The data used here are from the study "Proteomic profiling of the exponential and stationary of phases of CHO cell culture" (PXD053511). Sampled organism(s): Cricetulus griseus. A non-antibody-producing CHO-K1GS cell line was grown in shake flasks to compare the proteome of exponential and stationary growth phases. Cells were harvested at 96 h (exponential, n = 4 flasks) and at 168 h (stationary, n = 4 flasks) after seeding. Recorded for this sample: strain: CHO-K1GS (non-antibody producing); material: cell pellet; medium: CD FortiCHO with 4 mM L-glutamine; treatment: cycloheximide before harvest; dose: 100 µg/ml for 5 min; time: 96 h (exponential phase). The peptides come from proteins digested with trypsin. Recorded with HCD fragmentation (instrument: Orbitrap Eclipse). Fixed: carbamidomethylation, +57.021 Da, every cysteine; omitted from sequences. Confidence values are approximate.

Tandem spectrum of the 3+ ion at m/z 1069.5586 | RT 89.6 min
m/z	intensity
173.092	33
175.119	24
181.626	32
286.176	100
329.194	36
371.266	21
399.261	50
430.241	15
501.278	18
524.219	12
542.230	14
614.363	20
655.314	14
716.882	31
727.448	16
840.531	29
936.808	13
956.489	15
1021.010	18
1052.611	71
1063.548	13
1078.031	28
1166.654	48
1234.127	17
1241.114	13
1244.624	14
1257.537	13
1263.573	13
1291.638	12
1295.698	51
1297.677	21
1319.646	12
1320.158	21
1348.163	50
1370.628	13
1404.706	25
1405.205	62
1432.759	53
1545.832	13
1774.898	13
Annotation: 173.09 b2; 175.12 y1; 286.18 b3; 329.19 y3; 371.27 a4; 399.26 b4; 430.24 y4; 501.28 y5; 614.36 y6; 716.88 y13^2+; 727.45 y7; 840.53 y8; 956.49 b18^2+; 1021.01 b19^2+; 1052.61 y10; 1063.55 parent-18^3+; 1078.03 b20^2+; 1166.65 y11; 1244.62 b12; 1295.70 y12; 1319.65 y24^2+; 1320.16 y24^2+ iso1; 1348.16 y25^2+; 1404.71 y26^2+; 1405.21 y26^2+ iso1; 1432.76 y13; 1545.83 y14; 1774.90 b17
Putative peptide: TALILGGDKMEDQFAALHENPDIIIATPGR
How sure: secure
Formula: C141H228N38O45S; Calculated mass: 3205.6441 Da; Precursor error: +3.1 ppm; Matched intensity: 83%; Bond coverage: 18 of 29; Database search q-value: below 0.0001; Measured neutral mass: 3205.654 Da; Residues the ladder does not order: T1-A2, G7-D12, Q13-A16, P21-D22, P28-G29